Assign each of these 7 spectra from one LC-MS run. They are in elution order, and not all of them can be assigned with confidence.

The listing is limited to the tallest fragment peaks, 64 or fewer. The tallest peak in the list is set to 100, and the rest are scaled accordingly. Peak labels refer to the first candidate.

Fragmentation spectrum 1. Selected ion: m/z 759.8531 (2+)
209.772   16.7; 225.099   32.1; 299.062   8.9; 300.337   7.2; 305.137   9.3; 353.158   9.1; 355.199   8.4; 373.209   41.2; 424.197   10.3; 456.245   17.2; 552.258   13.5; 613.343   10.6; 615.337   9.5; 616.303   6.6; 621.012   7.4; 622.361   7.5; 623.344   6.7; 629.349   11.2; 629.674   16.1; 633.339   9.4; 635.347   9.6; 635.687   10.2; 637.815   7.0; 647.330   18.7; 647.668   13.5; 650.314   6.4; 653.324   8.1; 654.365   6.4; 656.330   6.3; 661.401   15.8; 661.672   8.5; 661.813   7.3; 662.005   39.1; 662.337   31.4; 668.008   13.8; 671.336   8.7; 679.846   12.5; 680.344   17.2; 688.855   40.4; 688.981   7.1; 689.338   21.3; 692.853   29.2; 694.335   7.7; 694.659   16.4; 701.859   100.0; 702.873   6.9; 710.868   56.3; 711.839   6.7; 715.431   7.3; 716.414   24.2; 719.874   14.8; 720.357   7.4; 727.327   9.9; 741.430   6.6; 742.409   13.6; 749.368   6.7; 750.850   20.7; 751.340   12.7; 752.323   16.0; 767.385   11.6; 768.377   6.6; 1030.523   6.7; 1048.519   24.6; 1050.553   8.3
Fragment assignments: 225.099 (b(2)), 353.158 (b(3)), 355.199 (y(3)-H2O), 373.209 (y(3)), 424.197 (b(4)), 456.245 (y(4)-H3PO4), 552.258 (b(5)), 637.815 (b(12)-H3PO4++), 710.868 (precursor-H3PO4++), 749.368 (b(7)-H2O), 750.850 (precursor-H2O++), 751.340 (precursor-NH3++), 752.323 (y(6)), 767.385 (b(7)), 1048.519 (b(10)-H3PO4)
Peptide matches: {"HSQAQSKPTT(ph)PEK": "95%"}
Protein match: Brefeldin A-inhibited guanine nucleotide-exchange protein 2 (ARFGEF2, Q9Y6D5)
Species: Homo sapiens
Neutral mass: 1517.692 Da
Order not shown by the fragments: H1-S2, S6-K7, P8-T10, P11-K13

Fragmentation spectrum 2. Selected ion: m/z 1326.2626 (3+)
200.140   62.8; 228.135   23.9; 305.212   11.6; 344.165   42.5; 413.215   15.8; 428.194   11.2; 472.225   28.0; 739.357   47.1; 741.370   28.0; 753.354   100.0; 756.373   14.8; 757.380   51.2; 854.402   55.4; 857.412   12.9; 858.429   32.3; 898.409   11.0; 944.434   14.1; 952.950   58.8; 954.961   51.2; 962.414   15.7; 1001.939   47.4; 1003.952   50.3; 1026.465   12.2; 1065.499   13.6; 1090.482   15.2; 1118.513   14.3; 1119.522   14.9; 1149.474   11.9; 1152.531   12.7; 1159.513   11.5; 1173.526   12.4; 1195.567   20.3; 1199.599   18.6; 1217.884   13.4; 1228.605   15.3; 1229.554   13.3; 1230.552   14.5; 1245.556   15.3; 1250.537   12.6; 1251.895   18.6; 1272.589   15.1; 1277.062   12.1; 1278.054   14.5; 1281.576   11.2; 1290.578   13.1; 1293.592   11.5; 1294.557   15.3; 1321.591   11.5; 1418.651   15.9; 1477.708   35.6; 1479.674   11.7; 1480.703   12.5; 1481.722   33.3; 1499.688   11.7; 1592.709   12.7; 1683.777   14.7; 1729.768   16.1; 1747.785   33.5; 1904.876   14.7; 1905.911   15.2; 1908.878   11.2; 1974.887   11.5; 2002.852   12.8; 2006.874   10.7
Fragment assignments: 200.140 (a(2)), 228.135 (b(2)), 344.165 (PVM(ox) internal), 413.215 (y(3)), 472.225 (PVM(ox)Q internal), 739.357 (y(13)++), 753.354 (y(6)), 756.373 (b(7)), 854.402 (y(7)), 857.412 (b(8)), 952.950 (y(18)-H3PO4++), 1001.939 (y(18)++), 1195.567 (y(10)), 1293.592 (precursor-H3PO4+++), 1321.591 (y(25)-H2O++), 1477.708 (y(13))
Peptide matches: {"QVPVM(ox)QGTGM(ox)QGASIQGGSQPGGFS(ph)PGQNQVTPQDHEK": "90%"}
Protein match: Cleavage stimulation factor subunit 2 (CSTF2, P33240)
Species: Homo sapiens
Neutral mass: 3975.766 Da
Order not shown by the fragments: Q1-V2, P3-G7, G9-Q20, P21-S25, P26-Q28, N29-V31, P33-D35, H36-K38

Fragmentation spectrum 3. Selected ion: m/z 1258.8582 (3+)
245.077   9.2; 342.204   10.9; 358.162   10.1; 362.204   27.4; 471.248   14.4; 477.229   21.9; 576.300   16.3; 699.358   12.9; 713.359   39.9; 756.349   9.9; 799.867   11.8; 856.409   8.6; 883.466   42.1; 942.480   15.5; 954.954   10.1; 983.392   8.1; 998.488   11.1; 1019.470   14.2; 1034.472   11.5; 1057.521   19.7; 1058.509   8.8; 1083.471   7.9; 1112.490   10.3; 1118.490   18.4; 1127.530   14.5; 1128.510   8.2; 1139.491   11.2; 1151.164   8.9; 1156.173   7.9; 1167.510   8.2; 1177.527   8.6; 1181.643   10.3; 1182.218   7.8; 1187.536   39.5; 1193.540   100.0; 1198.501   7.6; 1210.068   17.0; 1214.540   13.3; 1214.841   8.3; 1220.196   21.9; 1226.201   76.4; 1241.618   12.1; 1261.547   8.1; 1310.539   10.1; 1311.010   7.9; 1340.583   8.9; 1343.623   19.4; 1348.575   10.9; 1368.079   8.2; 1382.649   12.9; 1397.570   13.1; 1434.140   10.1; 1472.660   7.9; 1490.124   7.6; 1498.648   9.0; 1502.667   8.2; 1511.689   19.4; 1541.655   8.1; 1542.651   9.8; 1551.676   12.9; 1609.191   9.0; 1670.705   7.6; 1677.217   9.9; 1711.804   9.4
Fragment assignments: 245.077 (DE internal), 342.204 (b(3)), 358.162 (LDE internal), 362.204 (y(3)), 471.248 (b(4)), 477.229 (y(4)), 576.300 (y(5)), 699.358 (b(6)), 713.359 (y(6)), 756.349 (b(13)++), 799.867 (b(14)++), 856.409 (b(15)++), 883.466 (y(8)), 942.480 (b(8)), 954.954 (b(17)-H3PO4++), 983.392 (y(17)-H3PO4++), 998.488 (y(9)), 1019.470 (b(18)-H3PO4++), 1127.530 (y(10)), 1226.201 (precursor-H3PO4+++), 1310.539 (y(23)-H3PO4++), 1343.623 (y(12)), 1382.649 (b(12)), 1397.570 (b(24)-H3PO4++), 1472.660 (y(13)), 1511.689 (b(13)), 1670.705 (y(15)-H3PO4), 1711.804 (b(15))
Peptide matches: {"ILDELDKDDSTHESLS(ph)QES(ph)ESEEDGIHVDSQK": "95%"}
Protein match: RNA polymerase II-associated protein 3 (RPAP3, Q9H6T3)
Species: Homo sapiens
Neutral mass: 3773.553 Da
Order not shown by the fragments: I1-D3, L5-D6, K7-D8, D9-H12, S16-S19, S21-E22, G25-I26, S30-K32

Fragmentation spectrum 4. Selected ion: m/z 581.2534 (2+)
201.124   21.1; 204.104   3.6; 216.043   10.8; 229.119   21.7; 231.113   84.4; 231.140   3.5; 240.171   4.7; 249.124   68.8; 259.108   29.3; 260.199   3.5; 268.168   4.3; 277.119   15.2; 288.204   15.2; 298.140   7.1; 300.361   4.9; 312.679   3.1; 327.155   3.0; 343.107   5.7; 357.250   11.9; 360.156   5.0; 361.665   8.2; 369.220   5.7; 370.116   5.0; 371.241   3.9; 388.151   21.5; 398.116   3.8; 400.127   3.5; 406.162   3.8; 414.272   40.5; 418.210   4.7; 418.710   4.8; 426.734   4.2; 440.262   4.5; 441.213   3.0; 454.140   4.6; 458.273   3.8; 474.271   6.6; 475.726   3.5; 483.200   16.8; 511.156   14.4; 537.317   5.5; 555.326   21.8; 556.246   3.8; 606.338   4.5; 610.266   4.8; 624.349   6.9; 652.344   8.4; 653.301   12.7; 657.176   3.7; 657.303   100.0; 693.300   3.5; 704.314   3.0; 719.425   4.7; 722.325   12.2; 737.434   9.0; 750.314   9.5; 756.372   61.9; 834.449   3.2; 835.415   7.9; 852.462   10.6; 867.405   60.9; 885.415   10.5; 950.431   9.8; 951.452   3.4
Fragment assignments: 201.124 (a(2)), 229.119 (b(2)), 288.204 (y(2)), 327.155 (y(5)++), 361.665 (y(6)-H3PO4++), 371.241 (y(3)-H3PO4), 418.210 (y(7)-H3PO4++), 418.710 (y(7)-H3PO4++ M+1), 458.273 (y(4)-H3PO4), 475.726 (y(8)-H3PO4++), 555.326 (y(5)-H3PO4), 556.246 (y(4)), 653.301 (y(5)), 722.325 (y(6)-H3PO4), 835.415 (y(7)-H3PO4), 950.431 (y(8)-H3PO4)
Peptide matches: {"IDIS(ph)PST(ph)LR": "65%", "IDIS(ph)PS(ph)TLR": "30%"}
The peaks do not settle the modification site.
Protein match: Bcl-2-associated transcription factor 1 (BCLAF1, Q9NYF8)
Species: Homo sapiens
Neutral mass: 1160.492 Da

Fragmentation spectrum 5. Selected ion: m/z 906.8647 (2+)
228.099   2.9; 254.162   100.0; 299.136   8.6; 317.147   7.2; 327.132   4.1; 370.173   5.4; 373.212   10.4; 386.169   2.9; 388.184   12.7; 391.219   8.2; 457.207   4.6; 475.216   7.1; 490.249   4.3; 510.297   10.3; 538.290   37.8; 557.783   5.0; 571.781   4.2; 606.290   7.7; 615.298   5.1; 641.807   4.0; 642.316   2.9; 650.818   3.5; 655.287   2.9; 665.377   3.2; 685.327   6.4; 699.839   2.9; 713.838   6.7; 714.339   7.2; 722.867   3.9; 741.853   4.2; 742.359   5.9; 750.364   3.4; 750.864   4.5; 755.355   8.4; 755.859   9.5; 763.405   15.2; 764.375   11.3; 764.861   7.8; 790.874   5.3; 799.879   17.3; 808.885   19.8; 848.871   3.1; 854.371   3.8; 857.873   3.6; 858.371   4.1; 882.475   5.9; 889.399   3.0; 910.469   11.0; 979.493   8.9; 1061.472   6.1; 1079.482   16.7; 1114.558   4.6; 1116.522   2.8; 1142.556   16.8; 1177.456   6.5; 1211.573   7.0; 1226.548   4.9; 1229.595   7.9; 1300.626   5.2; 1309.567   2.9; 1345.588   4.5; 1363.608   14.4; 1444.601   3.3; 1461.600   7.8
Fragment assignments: 254.162 (b(2)), 317.147 (y(4)-H3PO4), 373.212 (b(3)-H2O), 388.184 (y(5)-H3PO4), 391.219 (b(3)), 475.216 (y(6)-H3PO4), 490.249 (b(8)-H3PO4++), 510.297 (a(4)), 538.290 (b(4)), 571.781 (b(9)-H3PO4++), 615.298 (b(10)-H3PO4++), 650.818 (b(11)-H3PO4++), 655.287 (b(10)-H2O++), 763.405 (b(6)), 857.873 (precursor-H3PO4++), 858.371 (precursor-H3PO4++ M+1), 882.475 (a(7)), 910.469 (b(7)), 979.493 (b(8)-H3PO4), 1142.556 (b(9)-H3PO4), 1177.456 (y(11)-H3PO4), 1229.595 (b(10)-H3PO4), 1300.626 (b(11)-H3PO4)
Peptide matches: {"RPHFPQFS(ph)YSAS(ph)GTA": "65%", "RPHFPQFS(ph)YSASGT(ph)A": "30%"}
The peaks do not settle the modification site.
Protein match: RAC-alpha serine/threonine-protein kinase (AKT1, P31749)
Species: Homo sapiens
Neutral mass: 1811.715 Da

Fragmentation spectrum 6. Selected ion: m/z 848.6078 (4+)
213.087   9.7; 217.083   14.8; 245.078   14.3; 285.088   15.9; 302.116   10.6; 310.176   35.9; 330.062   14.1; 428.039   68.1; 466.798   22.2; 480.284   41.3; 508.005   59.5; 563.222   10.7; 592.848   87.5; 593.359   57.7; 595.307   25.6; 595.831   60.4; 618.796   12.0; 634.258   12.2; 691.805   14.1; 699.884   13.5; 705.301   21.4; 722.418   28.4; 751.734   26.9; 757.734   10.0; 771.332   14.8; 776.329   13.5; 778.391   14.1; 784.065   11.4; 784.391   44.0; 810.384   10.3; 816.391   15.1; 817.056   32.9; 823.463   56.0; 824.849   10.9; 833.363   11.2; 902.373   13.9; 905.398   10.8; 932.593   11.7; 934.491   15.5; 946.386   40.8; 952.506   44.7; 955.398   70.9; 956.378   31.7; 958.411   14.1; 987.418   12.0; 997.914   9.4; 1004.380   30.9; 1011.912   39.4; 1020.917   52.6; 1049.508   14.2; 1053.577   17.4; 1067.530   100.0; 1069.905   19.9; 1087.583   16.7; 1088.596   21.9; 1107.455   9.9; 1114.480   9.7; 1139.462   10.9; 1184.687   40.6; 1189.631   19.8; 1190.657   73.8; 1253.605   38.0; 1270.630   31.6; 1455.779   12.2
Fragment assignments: 310.176 (y(2)), 480.284 (y(4)), 593.359 (y(5)), 618.796 (y(10)-NH3++), 691.805 (b(14)-H3PO4++), 722.418 (y(6)), 823.463 (y(7)), 824.849 (b(16)++), 833.363 (b(17)-H3PO4++), 934.491 (y(8)-H2O), 952.506 (y(8)), 955.398 (b(19)-H3PO4++), 1004.380 (b(19)++), 1020.917 (b(20)-H3PO4++), 1049.508 (y(9)-H2O), 1067.530 (y(9)), 1069.905 (b(20)++), 1139.462 (b(12)-H3PO4), 1253.605 (y(10))
Peptide matches: {"S(ph)STHGEAAAETDSRPADEDMWDETELGLYK": "35%", "SS(ph)THGEAAAETDSRPADEDMWDETELGLYK": "30%", "SST(ph)HGEAAAETDSRPADEDMWDETELGLYK": "15%", "something unlisted": "20%"}
The peaks do not settle the modification site.
Protein match: E3 ubiquitin-protein ligase UHRF1 (UHRF1, Q96T88)
Species: Homo sapiens
Neutral mass: 3390.402 Da

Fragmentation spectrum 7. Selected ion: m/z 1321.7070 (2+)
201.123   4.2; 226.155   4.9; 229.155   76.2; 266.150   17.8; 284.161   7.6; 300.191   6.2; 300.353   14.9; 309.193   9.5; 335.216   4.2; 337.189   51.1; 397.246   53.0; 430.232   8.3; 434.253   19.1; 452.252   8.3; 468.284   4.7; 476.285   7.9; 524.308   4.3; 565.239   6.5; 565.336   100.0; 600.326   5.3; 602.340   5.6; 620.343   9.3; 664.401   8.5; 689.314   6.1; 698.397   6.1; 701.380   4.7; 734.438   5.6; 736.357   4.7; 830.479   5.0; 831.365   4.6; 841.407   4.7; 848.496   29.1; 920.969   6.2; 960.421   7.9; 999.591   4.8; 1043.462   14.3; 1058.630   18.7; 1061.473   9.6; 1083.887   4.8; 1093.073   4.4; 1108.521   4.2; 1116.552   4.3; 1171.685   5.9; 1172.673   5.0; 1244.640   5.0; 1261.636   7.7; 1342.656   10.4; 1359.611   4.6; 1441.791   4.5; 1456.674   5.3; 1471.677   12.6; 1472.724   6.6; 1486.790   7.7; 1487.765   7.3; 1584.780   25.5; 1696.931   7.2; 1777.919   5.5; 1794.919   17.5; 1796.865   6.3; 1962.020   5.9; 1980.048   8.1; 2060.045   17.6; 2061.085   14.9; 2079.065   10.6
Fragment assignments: 226.155 (b(2)), 229.155 (y(2)), 266.150 (PAP internal), 284.161 (PSV internal), 300.191 (y(3)), 337.189 (PAPA internal), 397.246 (y(4)), 452.252 (PSVPA internal), 468.284 (y(5)), 524.308 (PALEL internal), 565.336 (y(6)), 664.401 (y(7)), 689.314 (b(6)), 736.357 (b(14)++), 830.479 (y(9)-H2O), 831.365 (b(8)), 841.407 (b(16)++), 848.496 (y(9)), 960.421 (b(9)), 1043.462 (b(10)-H2O), 1058.630 (y(11)), 1061.473 (b(10)), 1244.640 (b(13)-H3PO4), 1342.656 (b(13)), 1471.677 (b(14)), 1486.790 (b(15)-H3PO4), 1584.780 (b(15)), 1696.931 (b(17)-H3PO4), 1794.919 (b(17)), 1980.048 (b(20)-H3PO4), 2060.045 (b(20)-H2O)
Peptide matches: {"KPS(ph)PAQAAETPALELPLPSVPAPAPL": "85%", "something unlisted": "15%"}
Protein match: Negative elongation factor B (NELFB, Q8WX92)
Species: Homo sapiens
Neutral mass: 2641.399 Da
Order not shown by the fragments: K1-P2, S3-Q6, P11-L13, P18-S19, P25-L26

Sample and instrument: Species: Homo sapiens. Experimental condition: strain: Jurkat (CD22BBz CAR clone) co-incubated with NALM6; material: cells; time: 15 min co-incubation; extract: phosphopeptides (TiO2 and Fe-NTA enrichment); fraction: high pH fraction 11. Digestion was done with trypsin. Instrument and fragmentation method: Q Exactive HF-X, HCD.